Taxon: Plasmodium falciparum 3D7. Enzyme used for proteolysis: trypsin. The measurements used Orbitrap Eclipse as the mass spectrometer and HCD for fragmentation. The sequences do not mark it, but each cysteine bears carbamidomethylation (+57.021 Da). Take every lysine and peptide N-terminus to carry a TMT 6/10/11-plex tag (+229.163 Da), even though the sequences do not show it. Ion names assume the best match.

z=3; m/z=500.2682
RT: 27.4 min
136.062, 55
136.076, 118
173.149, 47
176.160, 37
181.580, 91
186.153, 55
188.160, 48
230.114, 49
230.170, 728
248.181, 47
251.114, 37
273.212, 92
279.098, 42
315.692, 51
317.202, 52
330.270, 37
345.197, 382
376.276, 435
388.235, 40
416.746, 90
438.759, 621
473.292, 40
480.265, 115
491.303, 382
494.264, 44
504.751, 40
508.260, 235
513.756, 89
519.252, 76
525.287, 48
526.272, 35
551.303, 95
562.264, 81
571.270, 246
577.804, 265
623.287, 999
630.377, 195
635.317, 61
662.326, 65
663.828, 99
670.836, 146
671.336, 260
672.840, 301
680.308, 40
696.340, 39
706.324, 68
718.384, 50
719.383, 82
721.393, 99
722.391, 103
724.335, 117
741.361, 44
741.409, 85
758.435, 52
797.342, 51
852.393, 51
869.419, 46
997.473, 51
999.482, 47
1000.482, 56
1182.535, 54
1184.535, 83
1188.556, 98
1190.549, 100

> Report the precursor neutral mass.
Neutral mass: 1497.783 Da; formula: (m/z − 1.00728) × 3.

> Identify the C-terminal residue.
K, that is, lysine.

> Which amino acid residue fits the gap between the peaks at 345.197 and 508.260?
Gap 163.063: tyrosine (Y), residue mass 163.063.

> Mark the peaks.
- y1 +K, 376.276
- y2 +D, 491.303
- y4++ +QR, 388.235
- y5++ +T, 438.759
- y7++ +YD, 577.804
- b1 +D, 345.197
- b2 +Y, 508.260
- b3 +D, 623.287
- b4 +T, 724.335
- b5 +Q, 852.393
- b6++ +R, 504.751
- b7++ +D, 562.264
- y2-H2O, 473.292
- y3-NH3, 630.377
- y3-NH3++, 315.692
- y4-NH3, 758.435
- b4-H2O, 706.324
- a1, 317.202
- a2, 480.265
- a4, 696.340
- parent-H2O+++, 494.264
- internal-TQ, 230.114
- internal-YD, 279.098
- Imm-Y, 136.076
- tag ion, 230.170

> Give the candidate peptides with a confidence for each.
#1 DYDTQRDK (confidence 99%)

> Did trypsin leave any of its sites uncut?
1: after R6.